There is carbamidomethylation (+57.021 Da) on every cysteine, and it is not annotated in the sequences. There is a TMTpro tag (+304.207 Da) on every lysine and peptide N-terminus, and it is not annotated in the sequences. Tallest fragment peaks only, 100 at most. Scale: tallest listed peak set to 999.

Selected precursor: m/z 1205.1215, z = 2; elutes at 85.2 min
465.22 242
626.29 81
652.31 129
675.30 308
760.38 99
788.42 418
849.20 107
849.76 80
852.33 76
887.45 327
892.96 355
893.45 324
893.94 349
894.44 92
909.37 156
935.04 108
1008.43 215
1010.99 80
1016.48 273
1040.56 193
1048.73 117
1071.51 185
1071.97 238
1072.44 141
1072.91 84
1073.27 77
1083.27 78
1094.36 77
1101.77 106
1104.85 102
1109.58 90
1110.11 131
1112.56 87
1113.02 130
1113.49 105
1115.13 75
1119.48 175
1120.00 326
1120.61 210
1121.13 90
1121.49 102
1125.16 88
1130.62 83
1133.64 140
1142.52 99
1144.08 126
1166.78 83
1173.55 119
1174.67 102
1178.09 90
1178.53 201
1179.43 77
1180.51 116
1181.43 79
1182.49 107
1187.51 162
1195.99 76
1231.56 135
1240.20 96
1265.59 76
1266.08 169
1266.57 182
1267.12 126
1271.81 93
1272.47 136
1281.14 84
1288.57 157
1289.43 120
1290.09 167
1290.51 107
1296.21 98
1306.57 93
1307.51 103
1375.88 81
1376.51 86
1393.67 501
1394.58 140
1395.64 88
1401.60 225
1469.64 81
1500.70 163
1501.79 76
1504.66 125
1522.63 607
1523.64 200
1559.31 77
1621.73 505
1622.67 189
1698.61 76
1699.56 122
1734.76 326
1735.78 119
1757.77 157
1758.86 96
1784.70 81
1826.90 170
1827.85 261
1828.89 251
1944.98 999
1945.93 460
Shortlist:
- CPLLVESQGLVQEQYEGR [very strong]
Modified residues: only the fixed ones
Elemental formula: C98[13C]7H170N26[15N]2O34S
Calculated mass: 2408.2331 Da
Bond coverage: 11 of 17
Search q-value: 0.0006
Source protein: Polymeric immunoglobulin receptor (PIGR, F6WY82)
Location: 395-412
Precursor neutral mass: 2408.228 Da
Peak annotations: {"y5": 652.31, "y7": 909.37, "y8": 1008.43, "y9": 1121.49, "y10": 1178.53, "y11": 1306.57, "y12": 1393.67, "y13": 1522.63, "y14": 1621.73, "y15": 1734.76, "y17": 1944.98, "b1": 465.22, "b3": 675.30, "b4": 788.42, "b5": 887.45, "b6": 1016.48, "b8": 1231.56, "b10": 1401.60, "b11": 1500.70, "b13": 1757.77, "y13-18": 1504.66, "a4": 760.38, "b9 or y11-18": 1288.57, "precursor-18^2+": 1195.99, "y10 isotope": 1179.43, "y12 isotope": 1394.58, "b11 isotope": 1501.79, "y13 isotope": 1523.64, "y14 isotope": 1622.67, "y15 isotope": 1735.78, "b13 isotope": 1758.86, "y17 isotope": 1945.93}

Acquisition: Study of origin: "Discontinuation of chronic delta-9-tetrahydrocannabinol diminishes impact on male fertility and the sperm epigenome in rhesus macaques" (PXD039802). Sample: Macaca mulatta. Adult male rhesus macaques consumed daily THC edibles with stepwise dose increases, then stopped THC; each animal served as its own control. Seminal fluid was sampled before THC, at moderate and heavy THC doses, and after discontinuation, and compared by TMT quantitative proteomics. Recorded for this sample: run type: fraction series; material: seminal fluid; mixed conditions: pre-THC, moderate THC, heavy THC and post-discontinuation samples plus pooled reference. Digestion was done with trypsin. Data were collected on Orbitrap Fusion. MS2 resolution: low (0.5 m/z tolerance).